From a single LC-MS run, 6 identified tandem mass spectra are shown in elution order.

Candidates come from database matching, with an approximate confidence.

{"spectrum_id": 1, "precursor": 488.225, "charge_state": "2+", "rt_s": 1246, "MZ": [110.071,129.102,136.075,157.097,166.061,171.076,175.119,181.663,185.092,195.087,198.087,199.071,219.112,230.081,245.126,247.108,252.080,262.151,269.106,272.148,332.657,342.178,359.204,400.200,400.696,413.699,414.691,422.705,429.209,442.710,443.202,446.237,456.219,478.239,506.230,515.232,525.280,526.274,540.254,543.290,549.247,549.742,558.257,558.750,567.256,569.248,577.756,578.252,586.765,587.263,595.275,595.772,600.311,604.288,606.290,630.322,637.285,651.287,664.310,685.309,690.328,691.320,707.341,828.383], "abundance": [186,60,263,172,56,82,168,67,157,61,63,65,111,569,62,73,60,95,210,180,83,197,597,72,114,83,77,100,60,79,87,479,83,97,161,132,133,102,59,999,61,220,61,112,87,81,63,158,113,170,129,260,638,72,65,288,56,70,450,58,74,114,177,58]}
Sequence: MHTAQMEK (strong, 90%)
Marked peaks:
- 606.290: y5
- 707.341: y6
- 422.705: y7^2
- 269.106: b2
- 569.248: b5
- 129.102: y1-H2O
- 413.699: y7-H2O^2
- 110.071: immonium H

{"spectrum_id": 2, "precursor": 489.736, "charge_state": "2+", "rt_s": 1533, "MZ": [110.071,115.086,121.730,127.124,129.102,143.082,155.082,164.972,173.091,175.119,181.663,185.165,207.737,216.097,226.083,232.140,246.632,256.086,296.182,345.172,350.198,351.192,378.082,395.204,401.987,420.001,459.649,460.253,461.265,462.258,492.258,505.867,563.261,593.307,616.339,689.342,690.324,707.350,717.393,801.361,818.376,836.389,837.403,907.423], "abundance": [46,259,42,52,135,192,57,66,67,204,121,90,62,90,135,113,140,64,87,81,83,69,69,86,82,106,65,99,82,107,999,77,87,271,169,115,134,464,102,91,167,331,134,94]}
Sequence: AAENTPYGR (very strong, 99%)
Marked peaks:
- 175.119: y1
- 232.140: y2
- 395.204: y3
- 492.258: y4
- 246.632: y4^2
- 593.307: y5
- 707.350: y6
- 836.389: y7
- 907.423: y8
- 143.082: b2
- 689.342: y6-H2O
- 690.324: y6-NH3
- 345.172: y6-H2O^2
- 818.376: y7-H2O
- 115.086: a2
- 216.097: internal-NT

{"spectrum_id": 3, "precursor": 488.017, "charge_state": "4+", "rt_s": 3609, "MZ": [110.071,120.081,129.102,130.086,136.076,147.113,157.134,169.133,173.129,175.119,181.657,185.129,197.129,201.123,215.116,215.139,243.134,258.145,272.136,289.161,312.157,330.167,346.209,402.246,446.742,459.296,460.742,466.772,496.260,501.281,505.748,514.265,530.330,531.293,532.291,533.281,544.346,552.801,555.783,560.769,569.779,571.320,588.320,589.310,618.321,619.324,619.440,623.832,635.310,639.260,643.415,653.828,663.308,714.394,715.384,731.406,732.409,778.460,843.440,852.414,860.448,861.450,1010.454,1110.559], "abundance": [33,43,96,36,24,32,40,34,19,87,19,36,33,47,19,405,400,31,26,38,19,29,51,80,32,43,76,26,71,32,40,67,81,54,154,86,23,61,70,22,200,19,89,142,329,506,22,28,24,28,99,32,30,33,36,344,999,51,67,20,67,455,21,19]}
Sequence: KSVADDVHTGQPALALAQK (strong, 90%)
Marked peaks:
- 147.113: y1
- 346.209: y3
- 459.296: y4
- 530.330: y5
- 643.415: y6
- 505.748: b10^2
- 569.779: b11^2
- 653.828: b13^2
- 129.102: y1-H2O
- 130.086: y1-NH3
- 258.145: y2-NH3
- 560.769: b11-H2O^2
- 110.071: immonium H
Likely interfering peptide: IEISELNR/2 at m/z 487.27, with y1 175.119, b2 243.134, y2 289.161, y3 402.246, y4 531.293, y5 618.321, y6 731.406, y7 860.448

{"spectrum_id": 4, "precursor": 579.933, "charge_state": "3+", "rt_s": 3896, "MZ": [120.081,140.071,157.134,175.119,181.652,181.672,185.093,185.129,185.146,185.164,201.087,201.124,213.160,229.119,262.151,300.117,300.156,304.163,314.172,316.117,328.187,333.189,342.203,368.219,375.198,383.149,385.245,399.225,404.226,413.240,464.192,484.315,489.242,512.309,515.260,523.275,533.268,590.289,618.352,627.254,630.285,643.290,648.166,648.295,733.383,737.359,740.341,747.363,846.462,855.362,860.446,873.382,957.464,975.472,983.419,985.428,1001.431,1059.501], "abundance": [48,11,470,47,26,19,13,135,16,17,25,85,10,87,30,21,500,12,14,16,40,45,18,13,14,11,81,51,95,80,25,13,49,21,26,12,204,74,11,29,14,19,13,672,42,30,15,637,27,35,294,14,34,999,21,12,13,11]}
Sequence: ETGGHYLDQFTNAER (strong, 90%)
Marked peaks:
- 175.119: y1
- 304.163: y2
- 375.198: y3
- 489.242: y4
- 590.289: y5
- 737.359: y6
- 873.382: b8
- 1001.431: b9
- 464.192: b5-H2O
- 627.254: b6-H2O
- 740.341: b7-H2O
- 855.362: b8-H2O
- 983.419: b9-H2O
- 120.081: immonium F
Likely interfering peptide: AIDLVDEAASR/2 at m/z 580.30, with b2 185.129, y2 262.151, b3 300.156, y3 333.189, y4 404.226, b4 413.240, b5 512.309, y5 533.268, y6 648.295, y7 747.363, y8 860.446, y9 975.472

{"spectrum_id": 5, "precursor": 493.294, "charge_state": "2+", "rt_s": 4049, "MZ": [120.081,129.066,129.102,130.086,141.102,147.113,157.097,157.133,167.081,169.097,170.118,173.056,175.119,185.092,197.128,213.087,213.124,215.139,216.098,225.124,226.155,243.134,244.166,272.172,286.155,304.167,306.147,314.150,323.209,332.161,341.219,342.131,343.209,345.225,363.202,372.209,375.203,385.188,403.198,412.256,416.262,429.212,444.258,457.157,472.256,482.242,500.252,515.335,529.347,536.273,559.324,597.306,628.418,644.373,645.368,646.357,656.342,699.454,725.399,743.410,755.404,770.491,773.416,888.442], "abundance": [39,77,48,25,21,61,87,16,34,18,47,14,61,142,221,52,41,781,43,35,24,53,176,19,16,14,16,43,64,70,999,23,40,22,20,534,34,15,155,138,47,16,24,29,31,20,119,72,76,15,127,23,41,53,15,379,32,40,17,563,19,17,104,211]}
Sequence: GASAALGVLAR (strong, 90%)
Marked peaks:
- 175.119: y1
- 515.335: y5
- 628.418: y6
- 699.454: y7
- 770.491: y8
- 129.066: b2
- 216.098: b3
Likely interfering peptide: EIPSFAPPK/2 at m/z 493.27, with y1 147.113, b2 243.134, y2 244.166, y3 341.219, y4 412.256, y5 559.324, y6 646.357, y7 743.410

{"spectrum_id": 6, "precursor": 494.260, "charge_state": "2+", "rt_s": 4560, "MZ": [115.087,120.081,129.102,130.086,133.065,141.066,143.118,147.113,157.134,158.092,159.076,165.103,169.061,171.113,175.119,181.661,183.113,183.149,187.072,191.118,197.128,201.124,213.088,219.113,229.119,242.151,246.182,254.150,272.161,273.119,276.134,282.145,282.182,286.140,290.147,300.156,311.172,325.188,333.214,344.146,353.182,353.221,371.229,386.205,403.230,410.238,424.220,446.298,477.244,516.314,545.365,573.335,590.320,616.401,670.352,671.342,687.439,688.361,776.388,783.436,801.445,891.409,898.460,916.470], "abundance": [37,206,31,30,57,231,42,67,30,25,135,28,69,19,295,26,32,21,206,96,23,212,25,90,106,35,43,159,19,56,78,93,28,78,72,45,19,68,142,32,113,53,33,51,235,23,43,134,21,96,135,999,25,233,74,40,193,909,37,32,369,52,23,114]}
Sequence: ADLDGLLDR (very strong, 99%)
Marked peaks:
- 175.119: y1
- 290.147: y2
- 403.230: y3
- 516.314: y4
- 573.335: y5
- 688.361: y6
- 801.445: y7
- 916.470: y8
- 187.072: b2
- 300.156: b3
- 158.092: y1-NH3
- 273.119: y2-NH3
- 386.205: y3-NH3
- 670.352: y6-H2O
- 671.342: y6-NH3
- 783.436: y7-H2O
- 898.460: y8-H2O
- 169.061: b2-H2O
- 282.145: b3-H2O
- 159.076: a2
- 272.161: a3
- 143.118: internal-GL-CO
- 171.113: internal-GL
- 201.124: internal-DL-CO
- 229.119: internal-DL
- 286.140: internal-LDG
- 344.146: internal-DLD
Likely interfering peptide: EGLAAVISVK/2 at m/z 493.80, with y1 147.113, y2 246.182, y3 333.214, y4 446.298, y5 545.365, y6 616.401, y7 687.439

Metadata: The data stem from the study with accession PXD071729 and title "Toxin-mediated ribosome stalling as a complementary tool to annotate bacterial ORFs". Derived from Mycobacterium tuberculosis H37Rv. The study uses induction of the ribosome-stalling toxin VapC4 in Mycobacterium tuberculosis to find newly synthesized proteins and help annotate open reading frames. A vapC4 expression plasmid was induced (or not) with anhydrotetracycline in a parental strain and a vapBC4 deletion strain, and nascent proteins were labelled and enriched. Proteins were subjected to digestion with trypsin. The mass spectrometer was Orbitrap Eclipse.